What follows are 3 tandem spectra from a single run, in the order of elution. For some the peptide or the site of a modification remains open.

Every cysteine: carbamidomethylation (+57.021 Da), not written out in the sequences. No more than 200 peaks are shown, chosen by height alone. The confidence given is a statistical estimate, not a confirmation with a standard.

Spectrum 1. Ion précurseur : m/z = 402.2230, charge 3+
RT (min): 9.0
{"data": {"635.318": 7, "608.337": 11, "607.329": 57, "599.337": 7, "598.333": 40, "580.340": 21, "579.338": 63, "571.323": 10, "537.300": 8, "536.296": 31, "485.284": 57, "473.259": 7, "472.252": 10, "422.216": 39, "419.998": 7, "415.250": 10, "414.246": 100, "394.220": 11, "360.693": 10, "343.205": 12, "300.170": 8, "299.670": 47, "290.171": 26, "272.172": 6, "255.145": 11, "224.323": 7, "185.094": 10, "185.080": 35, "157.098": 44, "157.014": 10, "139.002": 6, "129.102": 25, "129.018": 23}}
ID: RPQGPAAASPPR (prob. 0.45)
Peak assignments: y2-NH3 (255.145) | y2 (272.172) | y6++ (299.670) | y6++ isotope (300.170) | b4-NH3 (422.216) | b5 (536.296) | b5 isotope (537.300) | a6 (579.338) | a6 isotope (580.340) | y6 (598.333) | y6 isotope (599.337) | b6 (607.329) | b6 isotope (608.337)

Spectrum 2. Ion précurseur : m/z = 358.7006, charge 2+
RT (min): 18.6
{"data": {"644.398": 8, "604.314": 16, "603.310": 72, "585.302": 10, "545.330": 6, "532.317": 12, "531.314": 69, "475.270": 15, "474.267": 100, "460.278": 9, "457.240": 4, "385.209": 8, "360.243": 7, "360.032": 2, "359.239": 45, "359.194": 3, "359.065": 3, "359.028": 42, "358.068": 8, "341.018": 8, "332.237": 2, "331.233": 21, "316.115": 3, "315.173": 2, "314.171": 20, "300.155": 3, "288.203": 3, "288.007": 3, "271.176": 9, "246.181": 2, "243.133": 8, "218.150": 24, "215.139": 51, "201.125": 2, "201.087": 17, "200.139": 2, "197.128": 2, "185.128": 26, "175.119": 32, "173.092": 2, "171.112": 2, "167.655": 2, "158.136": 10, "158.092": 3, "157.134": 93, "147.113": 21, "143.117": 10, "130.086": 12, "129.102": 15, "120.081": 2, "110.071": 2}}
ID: LGDVNAK (prob. 0.80)
Peak assignments: y1-H2O (129.102) | y1-NH3 (130.086) | a2 (143.117) | y1 (147.113) | b2 (171.112) | y2-H2O (200.139) | y2-NH3 (201.125) | y2 (218.150) | b4 (385.209) | y6-H2O (585.302) | y6 (603.310) | y6 isotope (604.314)

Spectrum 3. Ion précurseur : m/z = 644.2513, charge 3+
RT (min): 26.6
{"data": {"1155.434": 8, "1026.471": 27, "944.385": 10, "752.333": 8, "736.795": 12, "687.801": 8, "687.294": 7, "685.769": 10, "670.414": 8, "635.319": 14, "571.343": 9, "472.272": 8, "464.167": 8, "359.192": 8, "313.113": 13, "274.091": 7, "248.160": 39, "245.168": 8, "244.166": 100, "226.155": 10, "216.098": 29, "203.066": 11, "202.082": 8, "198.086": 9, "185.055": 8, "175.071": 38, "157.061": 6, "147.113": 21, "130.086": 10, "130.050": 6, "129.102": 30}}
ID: no confident match

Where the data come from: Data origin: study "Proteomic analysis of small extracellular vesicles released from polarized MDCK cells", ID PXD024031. Origin (species): Canis lupus familiaris. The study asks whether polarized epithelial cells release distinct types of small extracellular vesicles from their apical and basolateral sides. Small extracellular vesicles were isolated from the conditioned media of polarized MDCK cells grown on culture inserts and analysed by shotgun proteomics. The sample: strain: MDCK; material: small extracellular vesicles (100,000 g pellet) from conditioned medium; medium: culture medium without fetal bovine serum. The protein sample was treated with trypsin for digestion. Which instrument? Q Exactive.